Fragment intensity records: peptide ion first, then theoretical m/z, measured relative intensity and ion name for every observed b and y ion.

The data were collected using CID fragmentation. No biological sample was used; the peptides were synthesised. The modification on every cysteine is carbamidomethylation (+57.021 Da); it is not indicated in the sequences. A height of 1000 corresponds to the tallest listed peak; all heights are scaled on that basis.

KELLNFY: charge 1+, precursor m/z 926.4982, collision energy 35
  329.150[50] (y2)
  371.229[90] (b3)
  443.193[50] (y3)
  484.313[340] (b4)
  556.277[30] (y4)
  598.356[150] (b5)
  669.361[70] (y5)
  745.424[1000] (b6)
  798.403[30] (y6)

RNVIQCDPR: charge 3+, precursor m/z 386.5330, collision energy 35
  175.119[50] (y1)
  185.614[20] (b3 2+)
  242.156[690] (b4 2+)
  271.151[40] (b2)
  272.172[900] (y2)
  274.118[170] (y4 2+)
  306.185[1000] (b5 2+)
  338.148[410] (y5 2+)
  370.220[800] (b3)
  394.690[20] (y6 2+)
  443.714[380] (b7 2+)
  444.224[210] (y7 2+)
  483.304[600] (b4)
  492.240[40] (b8 2+)
  501.245[30] (y8 2+)
  547.229[910] (y4)
  611.362[190] (b5)
  675.288[560] (y5)

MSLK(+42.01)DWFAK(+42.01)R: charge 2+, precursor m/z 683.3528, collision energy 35
  219.080[20] (b2)
  332.164[40] (b3)
  345.224[200] (y2)
  416.262[450] (y3)
  502.269[220] (b4)
  517.775[110] (y7 2+)
  563.330[510] (y4)
  574.317[580] (y8 2+)
  617.296[230] (b5)
  617.833[190] (y9 2+)
  749.409[520] (y5)
  803.376[160] (b6)
  864.436[1000] (y6)
  950.444[180] (b7)
  1021.481[110] (b8)
  1034.542[340] (y7)
  1147.626[70] (y8)
  1191.587[220] (b9)
  1234.658[40] (y9)

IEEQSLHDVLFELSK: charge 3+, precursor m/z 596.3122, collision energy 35
  243.134[100] (b2)
  368.716[10] (y6 2+)
  372.177[10] (b3)
  476.271[30] (y4)
  526.256[40] (b9 2+)
  544.293[40] (y9 2+)
  582.798[20] (b10 2+)
  623.340[70] (y5)
  644.351[30] (y11 2+)
  700.351[30] (b6)
  708.380[80] (y12 2+)
  736.424[70] (y6)
  772.901[1000] (y13 2+)
  835.492[10] (y7)
  837.410[430] (b7)
  950.519[20] (y8)
  1051.505[20] (b9)
  1087.578[10] (y9)

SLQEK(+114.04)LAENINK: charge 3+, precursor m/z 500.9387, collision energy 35
  147.113[10] (y1)
  201.123[210] (b2)
  244.645[20] (y4 2+)
  261.156[70] (y2)
  309.166[30] (y5 2+)
  329.182[70] (b3)
  344.685[140] (y6 2+)
  350.685[50] (b5 2+)
  374.240[50] (y3)
  401.227[120] (y7 2+)
  407.227[290] (b6 2+)
  442.745[400] (b7 2+)
  458.225[120] (b4)
  488.283[210] (y4)
  507.267[10] (b8 2+)
  522.296[80] (y8 2+)
  564.288[60] (b9 2+)
  586.817[220] (y9 2+)
  617.325[560] (y5)
  620.830[60] (b10 2+)
  650.846[1000] (y10 2+)
  677.852[160] (b11 2+)
  688.362[520] (y6)
  700.362[100] (b5)
  707.388[20] (y11 2+)
  801.446[70] (y7)
  813.446[100] (b6)
  884.484[30] (b7)
  1013.526[10] (b8)

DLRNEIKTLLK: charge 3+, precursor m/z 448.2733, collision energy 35
  147.113[93] (y1)
  187.144[93] (y3 2+)
  229.118[56] (b2)
  260.197[56] (y2)
  301.715[74] (y5 2+)
  314.656[56] (b5 2+)
  358.257[1000] (y6 2+)
  371.198[37] (b6 2+)
  373.281[56] (y3)
  385.219[56] (b3)
  422.779[37] (y7 2+)
  474.329[315] (y4)
  485.769[111] (b8 2+)
  499.262[56] (b4)
  542.311[222] (b9 2+)
  557.851[278] (y9 2+)
  598.854[222] (b10 2+)
  602.424[296] (y5)
  628.305[759] (b5)
  741.389[481] (b6)
  869.484[74] (b7)

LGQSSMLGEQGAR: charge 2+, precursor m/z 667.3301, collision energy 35
  246.156[10] (y2)
  299.171[50] (b3)
  303.178[90] (y3)
  386.203[40] (b4)
  431.236[170] (y4)
  473.235[50] (b5)
  560.279[160] (y5)
  582.277[100] (y11 2+)
  604.276[110] (b6)
  610.788[80] (y12 2+)
  617.300[1000] (y6)
  717.360[190] (b7)
  730.384[510] (y7)
  774.381[40] (b8)
  861.425[310] (y8)
  903.424[80] (b9)
  948.457[260] (y9)
  1031.483[70] (b10)
  1035.489[290] (y10)
  1088.504[20] (b11)
  1159.541[50] (b12)

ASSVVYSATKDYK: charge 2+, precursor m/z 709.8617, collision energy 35
  310.176[420] (y2)
  345.177[40] (b4)
  425.203[70] (y3)
  444.245[50] (b5)
  537.777[40] (y9 2+)
  553.298[40] (y4)
  587.311[60] (y10 2+)
  607.309[30] (b6)
  630.827[170] (y11 2+)
  636.809[10] (b12 2+)
  654.346[70] (y5)
  674.343[50] (y12 2+)
  694.341[20] (b7)
  725.383[100] (y6)
  765.378[30] (b8)
  812.415[310] (y7)
  866.425[20] (b9)
  975.478[650] (y8)
  994.520[30] (b10)
  1074.547[360] (y9)
  1109.547[1000] (b11)
  1173.615[20] (y10)
  1260.647[20] (y11)
  1272.611[80] (b12)

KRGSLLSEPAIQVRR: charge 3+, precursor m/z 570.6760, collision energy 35
  175.119[90] (y1)
  279.677[10] (y4 2+)
  285.203[30] (b2)
  328.216[10] (b6 2+)
  331.220[20] (y2)
  336.219[40] (y5 2+)
  342.225[20] (b3)
  371.732[20] (b7 2+)
  420.264[1000] (y7 2+)
  430.288[30] (y3)
  436.253[50] (b8 2+)
  484.785[60] (y8 2+)
  520.298[60] (b10 2+)
  528.301[240] (y9 2+)
  542.341[160] (b5)
  558.347[310] (y4)
  584.844[20] (y10 2+)
  640.870[40] (b12 2+)
  655.425[90] (b6)
  671.431[50] (y5)
  684.902[80] (y12 2+)
  690.404[20] (b13 2+)
  713.412[400] (y13 2+)
  742.468[50] (y6)
  768.454[400] (b14 2+)
  791.463[130] (y14 2+)
  839.521[40] (y7)
  871.500[460] (b8)
  1039.589[30] (b10)